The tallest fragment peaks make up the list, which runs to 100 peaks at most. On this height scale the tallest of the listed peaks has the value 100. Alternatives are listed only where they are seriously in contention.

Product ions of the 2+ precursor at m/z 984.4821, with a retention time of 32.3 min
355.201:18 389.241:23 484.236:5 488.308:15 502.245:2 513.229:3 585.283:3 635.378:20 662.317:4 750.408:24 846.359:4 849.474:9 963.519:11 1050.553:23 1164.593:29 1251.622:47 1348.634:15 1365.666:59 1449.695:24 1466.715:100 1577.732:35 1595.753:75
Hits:
1. SVSVETNSNSNVDFVIEK - 99%
Molecular formula: C83H134N22O33
Monoisotopic mass: 1966.9484 Da
Mass error: +0.7 ppm
Explained intensity: 98%
Bond coverage: 12 of 17
Observed mass: 1966.950 Da
Peptide ends: one end was not made by the enzyme
Fragment ions: y3 at 389.241, y4 at 488.308, y5 at 635.378, y6 at 750.408, y7 at 849.474, y8 at 963.519, y9 at 1050.553, y10 at 1164.593, y11 at 1251.622, y12 at 1365.666, y13 at 1466.715, y14 at 1595.753, y12-NH3 at 1348.634, y13-NH3 at 1449.695, y14-H2O at 1577.732, b4-H2O at 355.201, b5-H2O at 484.236, b6-H2O at 585.283

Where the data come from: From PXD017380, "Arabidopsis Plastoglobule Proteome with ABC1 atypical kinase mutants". Sample from Arabidopsis thaliana. The peptides come from proteins digested with trypsin. The mass spectrometer used for acquisition was Q Exactive.